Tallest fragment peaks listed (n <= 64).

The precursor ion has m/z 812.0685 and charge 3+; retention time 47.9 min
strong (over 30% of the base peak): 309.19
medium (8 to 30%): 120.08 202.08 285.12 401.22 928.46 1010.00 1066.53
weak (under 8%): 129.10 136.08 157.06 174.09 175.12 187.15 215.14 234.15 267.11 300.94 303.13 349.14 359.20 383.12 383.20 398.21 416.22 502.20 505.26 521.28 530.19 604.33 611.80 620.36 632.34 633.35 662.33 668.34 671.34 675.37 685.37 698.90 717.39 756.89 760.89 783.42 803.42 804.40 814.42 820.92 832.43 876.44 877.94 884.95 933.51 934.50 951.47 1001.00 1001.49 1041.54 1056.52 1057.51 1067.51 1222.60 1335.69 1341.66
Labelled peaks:
175.12: y1+ +R
401.22: y3+ +PE
685.37: y6+ +GNI
814.42: y7+ +E
951.47: y8+ +H
1222.60: y11+ +GVD
611.80: y11++
1335.69: y12+ +I
668.34: y12++
760.89: y14++ +GQ
804.40: y15++ +S
877.94: y16++ +F
928.46: y17++ +T
1010.00: y18++ +Y
1066.53: y19++ +L
202.08: b2+ +NS
303.13: b3+ +T
416.22: b4+ +L
1001.00: y18-H2O++
1001.49: y18-NH3++
285.12: b3-H2O+
398.21: b4-H2O+
662.33: b6-H2O+
1057.51: b20-NH3++
174.09: a2+
187.15: internal-TL-CO
215.14: internal-TL
267.11: internal-HE
120.08: F immonium
136.08: Y immonium
Proposed peptide: NSTLYTFSGQIGVDHEGNIPER
Match confidence: 0.99
Mods: none; Monoisotopic mass: 2433.1561 Da; Error: +11.3 ppm; Share of listed intensity explained: 46%; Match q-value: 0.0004; Order taken from the database: N1-S2, G9-Q10, G12-D14, G17-I19, P20-E21

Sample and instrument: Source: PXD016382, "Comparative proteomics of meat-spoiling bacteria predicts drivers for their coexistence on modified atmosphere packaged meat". Enzymatic digestion was performed using trypsin. Tandem mass spectra were obtained on Q Exactive HF-X by means of HCD fragmentation.